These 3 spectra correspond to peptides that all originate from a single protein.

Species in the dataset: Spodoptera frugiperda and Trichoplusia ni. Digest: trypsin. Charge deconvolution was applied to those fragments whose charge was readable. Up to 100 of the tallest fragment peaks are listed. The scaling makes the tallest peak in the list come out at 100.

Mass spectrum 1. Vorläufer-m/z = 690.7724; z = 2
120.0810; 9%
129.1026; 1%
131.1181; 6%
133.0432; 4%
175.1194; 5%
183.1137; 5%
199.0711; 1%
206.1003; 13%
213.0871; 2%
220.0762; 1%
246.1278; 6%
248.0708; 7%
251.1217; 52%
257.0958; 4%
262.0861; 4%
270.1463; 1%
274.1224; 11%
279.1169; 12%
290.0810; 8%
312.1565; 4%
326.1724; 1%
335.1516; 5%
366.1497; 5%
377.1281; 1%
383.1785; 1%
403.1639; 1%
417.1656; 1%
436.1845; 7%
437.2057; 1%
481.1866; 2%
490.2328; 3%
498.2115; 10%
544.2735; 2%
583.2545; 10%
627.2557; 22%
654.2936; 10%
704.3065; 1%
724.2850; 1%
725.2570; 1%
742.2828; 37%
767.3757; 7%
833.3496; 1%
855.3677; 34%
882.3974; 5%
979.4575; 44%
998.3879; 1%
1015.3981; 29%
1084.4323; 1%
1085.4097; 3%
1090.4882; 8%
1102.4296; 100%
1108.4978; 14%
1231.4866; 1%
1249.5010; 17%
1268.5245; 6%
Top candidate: MFSC(+57.02)LDEYC(+57.02)R
Probability: 0.99
Lower-ranked matches: -
Peak annotations: 120.0810: F immonium | 133.0432: C(cam) immonium | 175.1194: y(1) | 220.0762: int(SC(+57.02)-28) | 246.1278: int(C(+57.02)L-28) | 248.0708: int(SC(+57.02)) | 251.1217: a(2) | 274.1224: int(C(+57.02)L) | 279.1169: b(2) | 335.1516: y(2) | 366.1497: b(3) | 481.1866: y(3)-17 | 498.2115: y(3) | 627.2557: y(4) | 725.2570: y(5)-17 | 742.2828: y(5) | 855.3677: y(6) | 1015.3981: y(7) | 1085.4097: y(8)-17 | 1102.4296: y(8) | 1231.4866: y(9)-18 | 1249.5010: y(9)

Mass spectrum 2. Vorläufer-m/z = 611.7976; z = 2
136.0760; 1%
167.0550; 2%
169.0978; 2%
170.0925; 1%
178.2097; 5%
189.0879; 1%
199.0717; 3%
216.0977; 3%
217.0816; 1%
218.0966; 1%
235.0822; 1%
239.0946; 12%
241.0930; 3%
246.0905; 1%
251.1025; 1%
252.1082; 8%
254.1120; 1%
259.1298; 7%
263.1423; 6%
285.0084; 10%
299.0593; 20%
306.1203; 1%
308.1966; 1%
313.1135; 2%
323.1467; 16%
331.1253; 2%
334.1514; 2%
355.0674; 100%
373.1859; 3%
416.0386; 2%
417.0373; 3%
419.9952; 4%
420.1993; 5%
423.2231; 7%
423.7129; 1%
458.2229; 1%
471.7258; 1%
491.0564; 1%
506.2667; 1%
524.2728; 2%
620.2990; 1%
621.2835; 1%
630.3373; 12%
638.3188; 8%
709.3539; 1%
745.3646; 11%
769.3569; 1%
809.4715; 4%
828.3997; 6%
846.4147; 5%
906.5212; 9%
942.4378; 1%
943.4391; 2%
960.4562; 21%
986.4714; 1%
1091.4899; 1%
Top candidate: NHAPPIDTNML
Probability: 0.99
Lower-ranked matches: -
Peak annotations: 235.0822: b(2)-17 | 252.1082: b(2) | 259.1298: b(5)^2 | 263.1423: y(2) | 306.1203: b(3)-17 | 308.1966: int(PPI) | 313.1135: int(DTN-18) | 323.1467: b(3) | 331.1253: int(DTN) | 373.1859: b(7)^2 | 420.1993: b(4) | 423.2231: int(PPID) | 423.7129: b(8)^2 | 471.7258: b(9)-18^2 | 524.2728: int(PPIDT) | 630.3373: b(6) | 638.3188: int(PPIDTN) | 745.3646: b(7) | 828.3997: b(8)-18 | 846.4147: b(8) | 942.4378: b(9)-18 | 943.4391: b(9)-18 M+1 | 960.4562: b(9) | 1091.4899: b(10)

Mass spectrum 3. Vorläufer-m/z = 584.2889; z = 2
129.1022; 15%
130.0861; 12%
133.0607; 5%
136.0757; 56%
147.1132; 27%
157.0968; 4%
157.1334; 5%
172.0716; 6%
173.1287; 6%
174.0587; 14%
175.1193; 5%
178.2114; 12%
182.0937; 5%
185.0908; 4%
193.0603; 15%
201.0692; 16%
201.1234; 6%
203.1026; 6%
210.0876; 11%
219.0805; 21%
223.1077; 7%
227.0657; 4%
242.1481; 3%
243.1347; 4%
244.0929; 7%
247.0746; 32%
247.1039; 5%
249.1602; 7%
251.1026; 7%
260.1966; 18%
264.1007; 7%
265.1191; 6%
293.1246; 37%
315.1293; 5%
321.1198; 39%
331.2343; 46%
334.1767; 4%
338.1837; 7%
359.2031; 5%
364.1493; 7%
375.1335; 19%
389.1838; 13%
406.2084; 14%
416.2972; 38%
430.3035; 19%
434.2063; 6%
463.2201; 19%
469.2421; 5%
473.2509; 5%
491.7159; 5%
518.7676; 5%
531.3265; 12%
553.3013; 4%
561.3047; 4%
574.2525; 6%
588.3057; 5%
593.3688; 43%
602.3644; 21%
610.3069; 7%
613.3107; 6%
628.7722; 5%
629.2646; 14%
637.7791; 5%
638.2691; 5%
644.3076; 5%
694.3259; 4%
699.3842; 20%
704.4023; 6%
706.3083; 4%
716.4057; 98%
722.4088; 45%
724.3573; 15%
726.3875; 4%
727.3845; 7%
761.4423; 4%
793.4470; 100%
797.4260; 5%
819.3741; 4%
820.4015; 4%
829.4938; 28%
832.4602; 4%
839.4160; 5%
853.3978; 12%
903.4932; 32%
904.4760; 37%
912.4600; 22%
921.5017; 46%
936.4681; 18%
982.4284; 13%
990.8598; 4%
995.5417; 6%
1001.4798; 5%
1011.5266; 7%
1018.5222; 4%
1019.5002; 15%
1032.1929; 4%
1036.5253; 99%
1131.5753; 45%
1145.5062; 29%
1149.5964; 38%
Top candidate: MDQAEYVALK
Probability: 0.99
Lower-ranked matches: -
Peak annotations: 129.1022: y(1)-18 | 130.0861: y(1)-17 | 136.0757: Y immonium | 147.1132: y(1) | 219.0805: a(2) | 244.0929: int(DQ) | 247.0746: b(2) | 260.1966: y(2) | 315.1293: int(DQA) | 331.2343: y(3) | 334.1767: int(YVA) | 364.1493: int(AEY) | 375.1335: b(3) | 430.3035: y(4) | 463.2201: int(AEYV) | 518.7676: y(9)^2 | 593.3688: y(5) | 704.4023: y(6)-18 | 722.4088: y(6) | 793.4470: y(7) | 903.4932: y(8)-18 | 904.4760: y(8)-17 | 921.5017: y(8) | 1018.5222: y(9)-18 | 1019.5002: y(9)-17 | 1036.5253: y(9)

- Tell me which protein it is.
  Protein ultraspiracle homolog (LOC113501062, A0A7E5WB10, Trichoplusia ni).

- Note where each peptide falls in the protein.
  MDQAEYVALK (360-369), MFSCLDEYCR (394-403), NHAPPIDTNML (455-465).

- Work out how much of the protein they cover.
  The peptides include 31 of the 465 residues of the protein (7%).